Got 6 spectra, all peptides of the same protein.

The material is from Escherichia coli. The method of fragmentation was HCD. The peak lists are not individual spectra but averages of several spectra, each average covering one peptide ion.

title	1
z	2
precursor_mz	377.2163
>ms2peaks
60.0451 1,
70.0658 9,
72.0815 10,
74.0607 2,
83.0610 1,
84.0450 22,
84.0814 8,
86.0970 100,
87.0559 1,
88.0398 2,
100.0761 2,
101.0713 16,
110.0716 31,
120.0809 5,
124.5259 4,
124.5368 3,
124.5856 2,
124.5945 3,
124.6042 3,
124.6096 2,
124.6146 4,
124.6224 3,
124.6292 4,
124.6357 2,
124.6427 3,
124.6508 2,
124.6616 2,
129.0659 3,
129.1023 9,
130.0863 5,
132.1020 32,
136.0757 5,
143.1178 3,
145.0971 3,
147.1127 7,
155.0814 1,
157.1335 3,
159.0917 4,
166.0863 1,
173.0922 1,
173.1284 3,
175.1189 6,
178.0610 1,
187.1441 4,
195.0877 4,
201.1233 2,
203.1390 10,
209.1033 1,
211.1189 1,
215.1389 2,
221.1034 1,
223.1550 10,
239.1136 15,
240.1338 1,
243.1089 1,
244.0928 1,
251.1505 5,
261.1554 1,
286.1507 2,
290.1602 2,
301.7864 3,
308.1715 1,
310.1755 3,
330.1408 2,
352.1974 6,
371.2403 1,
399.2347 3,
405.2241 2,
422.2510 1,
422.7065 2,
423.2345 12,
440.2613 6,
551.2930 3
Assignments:
132.10  y1 +L
203.14  y2 +A
239.11  b2 +HT
352.20  b3 +L
423.23  b4 +A
551.29  b5 +Q
221.10  b2-H2O
405.22  b4-H2O
211.12  a2
187.14  internal-TL-CO
215.14  internal-TL
74.06  imm(T)
84.05  imm(Q-NH3)
86.10  imm(L/I)
101.07  imm(Q)
110.07  imm(H)
Candidate: HTLAQAL - very high

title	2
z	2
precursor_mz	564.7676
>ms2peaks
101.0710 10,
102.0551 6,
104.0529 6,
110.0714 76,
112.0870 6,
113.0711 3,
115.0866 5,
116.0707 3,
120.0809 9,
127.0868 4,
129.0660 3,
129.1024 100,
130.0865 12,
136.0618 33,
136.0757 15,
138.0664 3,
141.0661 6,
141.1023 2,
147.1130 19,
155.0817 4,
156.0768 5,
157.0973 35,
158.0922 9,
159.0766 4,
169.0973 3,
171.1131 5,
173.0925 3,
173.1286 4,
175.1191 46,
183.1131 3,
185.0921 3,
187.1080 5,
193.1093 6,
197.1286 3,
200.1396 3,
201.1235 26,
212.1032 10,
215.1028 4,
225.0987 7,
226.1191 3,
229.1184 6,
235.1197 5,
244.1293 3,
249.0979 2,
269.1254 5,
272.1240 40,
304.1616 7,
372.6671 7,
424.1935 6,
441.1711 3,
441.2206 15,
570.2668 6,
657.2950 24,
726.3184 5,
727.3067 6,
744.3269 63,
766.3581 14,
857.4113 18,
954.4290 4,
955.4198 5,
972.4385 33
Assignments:
175.12  y1 +R
304.16  y2 +E
441.22  y3 +H
570.27  y4 +E
657.30  y5 +S
744.33  y6 +S
372.67  y6²⁺
857.41  y7 +L
972.44  y8 +D
157.10  b2 +GV
272.12  b3 +D
158.09  y1-NH3
424.19  y3-NH3
726.32  y6-H2O
727.31  y6-NH3
955.42  y8-NH3
129.10  a2
244.13  a3
173.13  internal-LS-CO
183.11  internal-LS-H2O
187.11  internal-VD-CO
201.12  internal-LS
215.10  internal-VD
229.12  internal-DL
441.17  internal-SSEH
102.06  imm(E)
110.07  imm(H)
112.09  imm(R-NH3)
Candidate: GVDLSSEHER - very high

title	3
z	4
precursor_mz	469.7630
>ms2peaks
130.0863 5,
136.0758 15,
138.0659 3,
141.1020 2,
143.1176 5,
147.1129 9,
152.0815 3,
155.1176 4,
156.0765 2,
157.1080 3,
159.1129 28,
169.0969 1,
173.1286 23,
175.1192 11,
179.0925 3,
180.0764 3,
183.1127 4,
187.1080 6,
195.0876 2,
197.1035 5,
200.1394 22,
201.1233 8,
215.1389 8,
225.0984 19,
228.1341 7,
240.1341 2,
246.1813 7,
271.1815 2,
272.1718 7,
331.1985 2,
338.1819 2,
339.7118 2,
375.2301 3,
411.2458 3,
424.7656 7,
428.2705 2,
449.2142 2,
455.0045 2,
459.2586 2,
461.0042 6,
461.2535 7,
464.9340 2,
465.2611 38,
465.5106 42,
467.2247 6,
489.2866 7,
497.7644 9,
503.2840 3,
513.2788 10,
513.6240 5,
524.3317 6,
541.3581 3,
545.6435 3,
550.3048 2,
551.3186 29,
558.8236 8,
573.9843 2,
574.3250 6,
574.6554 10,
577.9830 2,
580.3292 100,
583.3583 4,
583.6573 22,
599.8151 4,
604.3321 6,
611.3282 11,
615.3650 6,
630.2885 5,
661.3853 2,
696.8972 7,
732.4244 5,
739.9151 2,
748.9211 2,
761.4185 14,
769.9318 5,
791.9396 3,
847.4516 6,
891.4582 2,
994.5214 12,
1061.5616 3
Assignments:
175.12  y1 +R
272.17  y2 +P
428.27  y3 +R
541.36  y4 +L
271.18  y4²⁺
339.71  y5²⁺ +H
375.23  y6²⁺ +A
424.77  y7²⁺ +V
489.29  y8²⁺ +E
769.93  y12²⁺
513.62  y12³⁺
551.32  y13³⁺ +I
580.33  y14³⁺ +S
225.10  b2 +HS
338.18  b3 +I
467.22  b4 +E
630.29  b5 +Y
599.82  b10²⁺
157.11  y1-H2O
411.25  y3-NH3
524.33  y4-NH3
661.39  y5-NH3
331.20  y5-NH3²⁺
732.42  y6-NH3
558.82  y9-NH3²⁺
615.37  y10-NH3²⁺
696.90  y11-NH3²⁺
761.42  y12-NH3²⁺
449.21  b4-H2O
197.10  a2
465.26  precursor-H2O⁴⁺
465.51  precursor-NH3⁴⁺
173.13  internal-SI-CO
183.11  internal-SI-H2O
201.12  internal-SI
136.08  imm(Y)
Candidate: HSIEYLREVAHLRPR - very high

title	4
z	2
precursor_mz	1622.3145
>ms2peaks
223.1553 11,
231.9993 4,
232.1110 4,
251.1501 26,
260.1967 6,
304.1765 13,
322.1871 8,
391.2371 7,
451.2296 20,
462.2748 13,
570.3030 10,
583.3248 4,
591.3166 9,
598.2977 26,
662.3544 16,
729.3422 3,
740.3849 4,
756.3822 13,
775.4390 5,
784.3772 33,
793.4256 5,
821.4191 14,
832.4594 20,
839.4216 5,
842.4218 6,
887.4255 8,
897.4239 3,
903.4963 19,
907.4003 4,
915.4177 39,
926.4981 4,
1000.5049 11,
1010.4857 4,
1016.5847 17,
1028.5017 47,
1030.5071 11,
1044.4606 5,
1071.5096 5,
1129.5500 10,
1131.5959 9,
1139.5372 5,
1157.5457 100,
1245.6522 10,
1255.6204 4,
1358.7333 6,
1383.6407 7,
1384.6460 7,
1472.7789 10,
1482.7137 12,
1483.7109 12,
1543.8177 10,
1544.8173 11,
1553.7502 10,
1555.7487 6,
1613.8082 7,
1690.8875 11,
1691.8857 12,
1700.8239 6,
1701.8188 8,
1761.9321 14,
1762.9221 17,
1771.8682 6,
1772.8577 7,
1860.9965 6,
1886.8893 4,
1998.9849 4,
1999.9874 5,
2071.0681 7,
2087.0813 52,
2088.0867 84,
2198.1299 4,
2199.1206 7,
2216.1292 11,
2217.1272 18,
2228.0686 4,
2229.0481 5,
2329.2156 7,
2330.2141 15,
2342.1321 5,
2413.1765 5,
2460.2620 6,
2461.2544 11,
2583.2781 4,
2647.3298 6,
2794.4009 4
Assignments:
260.20  y2 +LK
391.24  y3 +M
462.27  y4 +A
591.32  y5 +E
662.35  y6 +A
775.44  y7 +L
832.46  y8 +G
903.50  y9 +A
1016.58  y10 +I
1245.65  y12 +ND
1358.73  y13 +L
1472.78  y14 +N
1543.82  y15 +A
1690.89  y16 +F
1761.93  y17 +A
1861.00  y18 +V
2087.08  y20 +PE
2216.13  y21 +E
2329.22  y22 +L
2460.26  y23 +M
251.15  b2 +HL
322.19  b3 +A
451.23  b4 +E
598.30  b5 +F
784.38  b6 +W
915.42  b7 +M
1028.50  b8 +L
1157.55  b9 +E
1383.64  b11 +PE
1482.71  b12 +V
1553.75  b13 +A
1700.82  b14 +F
1771.87  b15 +A
1998.98  b17 +NL
2228.07  b19 +ND
2198.13  y21-H2O
2199.12  y21-NH3
304.18  b3-H2O
1010.49  b8-H2O
1139.54  b9-H2O
1483.71  b27-H2O²⁺
223.16  a2
570.30  a5
756.38  a6
887.43  a7
1000.50  a8
1129.55  a9
1613.81  precursor-NH3²⁺
1384.65  b11 isotope
1544.82  y15 isotope
1691.89  y16 isotope
1701.82  b14 isotope
1762.92  y17 isotope
1772.86  b15 isotope
1999.99  b17 isotope
2088.09  y20 isotope
2217.13  y21 isotope
2229.05  b19 isotope
2330.21  y22 isotope
2461.25  y23 isotope
Candidate: HLAEFWMLEPEVAFANLNDIAGLAEAMLK - very high

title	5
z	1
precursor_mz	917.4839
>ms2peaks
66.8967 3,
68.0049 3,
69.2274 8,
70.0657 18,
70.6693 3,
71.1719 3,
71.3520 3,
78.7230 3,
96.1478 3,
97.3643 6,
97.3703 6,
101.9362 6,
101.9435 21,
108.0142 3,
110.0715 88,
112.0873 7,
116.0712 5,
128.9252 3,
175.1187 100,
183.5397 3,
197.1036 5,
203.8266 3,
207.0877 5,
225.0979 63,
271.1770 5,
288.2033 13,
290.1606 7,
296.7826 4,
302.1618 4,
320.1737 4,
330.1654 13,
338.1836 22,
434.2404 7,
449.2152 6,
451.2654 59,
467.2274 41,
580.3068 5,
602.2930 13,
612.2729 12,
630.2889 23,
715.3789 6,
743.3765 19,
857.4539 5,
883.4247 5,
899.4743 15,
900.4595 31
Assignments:
175.12  y1 +R
288.20  y2 +L
451.27  y3 +Y
580.31  y4 +E
225.10  b2 +HS
338.18  b3 +I
467.23  b4 +E
630.29  b5 +Y
743.38  b6 +L
449.22  b4-H2O
612.27  b5-H2O
197.10  a2
602.29  a5
715.38  a6
899.47  precursor-H2O
900.46  precursor-NH3
330.17  internal-SIE
110.07  imm(H)
112.09  imm(R-NH3)
Candidate: HSIEYLR - very high

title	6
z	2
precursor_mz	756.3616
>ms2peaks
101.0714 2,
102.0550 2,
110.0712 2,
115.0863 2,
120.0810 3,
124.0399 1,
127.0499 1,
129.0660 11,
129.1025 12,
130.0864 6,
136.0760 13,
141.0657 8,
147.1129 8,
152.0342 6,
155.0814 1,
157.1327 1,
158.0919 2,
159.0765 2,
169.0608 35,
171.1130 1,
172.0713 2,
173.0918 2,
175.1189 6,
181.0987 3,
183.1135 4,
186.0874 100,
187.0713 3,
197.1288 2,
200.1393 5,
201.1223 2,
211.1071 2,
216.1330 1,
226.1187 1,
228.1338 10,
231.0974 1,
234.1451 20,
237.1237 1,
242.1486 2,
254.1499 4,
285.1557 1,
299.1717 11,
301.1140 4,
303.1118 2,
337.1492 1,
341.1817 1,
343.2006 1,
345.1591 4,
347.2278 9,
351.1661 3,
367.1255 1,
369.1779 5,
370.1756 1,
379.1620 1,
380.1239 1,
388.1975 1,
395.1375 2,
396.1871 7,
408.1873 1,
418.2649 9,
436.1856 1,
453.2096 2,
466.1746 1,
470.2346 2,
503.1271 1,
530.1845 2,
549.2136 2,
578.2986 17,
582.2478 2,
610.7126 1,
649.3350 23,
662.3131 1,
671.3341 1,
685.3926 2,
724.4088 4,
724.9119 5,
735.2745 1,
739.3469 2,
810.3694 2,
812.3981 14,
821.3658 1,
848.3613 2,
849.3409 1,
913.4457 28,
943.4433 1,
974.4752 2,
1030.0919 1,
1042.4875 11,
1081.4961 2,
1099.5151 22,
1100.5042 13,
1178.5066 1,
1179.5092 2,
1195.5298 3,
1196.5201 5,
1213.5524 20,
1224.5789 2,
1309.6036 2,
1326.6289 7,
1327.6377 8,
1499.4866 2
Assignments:
147.11  y1 +K
234.15  y2 +S
347.23  y3 +L
418.26  y4 +A
578.30  y5 +C(+57.02)
649.34  y6 +A
812.40  y7 +Y
913.45  y8 +T
1042.49  y9 +E
1099.52  y10 +G
1213.55  y11 +N
1326.63  y12 +L
186.09  b2 +GQ
299.17  b3 +L
470.23  b5 +NG
129.10  y1-H2O
130.09  y1-NH3
216.13  y2-H2O
1081.50  y10-H2O
1196.52  y11-NH3
1309.60  y12-NH3
169.06  b2-NH3
396.19  b4-NH3
453.21  b5-NH3
582.25  b6-NH3
158.09  a2
159.08  internal-GE-CO
172.07  internal-NG
183.11  internal-LS-H2O
187.07  internal-GE
200.14  internal-LN-CO
201.12  internal-LS
228.13  internal-LN
231.10  internal-ET
242.15  internal-QL
285.16  internal-LNG
301.11  internal-NGE
303.11  internal-AC(+57.02)A
345.16  internal-C(+57.02)AL
395.14  internal-YAC(+57.02)
466.17  internal-YAC(+57.02)A
101.07  imm(Q)
102.06  imm(E)
136.08  imm(Y)
1100.50  y10 isotope
1327.64  y12 isotope
Candidate: GQLNGETYAC(+57.02)ALSK - very high

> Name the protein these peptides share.
Asparagine--tRNA ligase (asnS, P0A8M0).

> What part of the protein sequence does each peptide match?
HSIEYLR (116-122), HSIEYLREVAHLRPR (116-130), HTLAQAL (142-148), GQLNGETYACALSK (212-225), HLAEFWMLEPEVAFANLNDIAGLAEAMLK (243-271), GVDLSSEHER (334-343).

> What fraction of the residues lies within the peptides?
The peptides include 75 of the 466 residues of the protein (16%).